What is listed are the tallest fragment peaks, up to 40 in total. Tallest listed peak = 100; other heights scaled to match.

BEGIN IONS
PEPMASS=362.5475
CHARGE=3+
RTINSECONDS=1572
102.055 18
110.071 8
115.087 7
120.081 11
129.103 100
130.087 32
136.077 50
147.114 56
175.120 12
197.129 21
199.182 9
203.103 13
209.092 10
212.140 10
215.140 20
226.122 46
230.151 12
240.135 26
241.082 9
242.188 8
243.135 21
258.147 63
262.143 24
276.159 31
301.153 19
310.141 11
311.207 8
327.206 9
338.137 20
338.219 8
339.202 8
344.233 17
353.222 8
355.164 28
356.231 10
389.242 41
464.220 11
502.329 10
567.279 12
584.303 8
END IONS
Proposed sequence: KTPQEIIEK, 0.99
Mods: none | Mass error: +7.2 ppm | Matched intensity: 51% | Bonds covered: 6 of 8 | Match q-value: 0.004 | Measured neutral mass: 1084.621 Da | Order not fixed by the main ion series: K1-T2, Q4-E5
What each peak is:
immonium E 102.055
y1-H2O 129.103
y1-NH3 130.087
y1 147.114
b2-H2O 212.140
b2 230.151
y2-H2O 258.147
y2 276.159
b3 327.206
internal PQE 355.164
y3 389.242
y4 502.329
b5-NH3 567.279
b5 584.303

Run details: Enzymatic digestion was performed using trypsin. Setup: Orbitrap Fusion Lumos, HCD.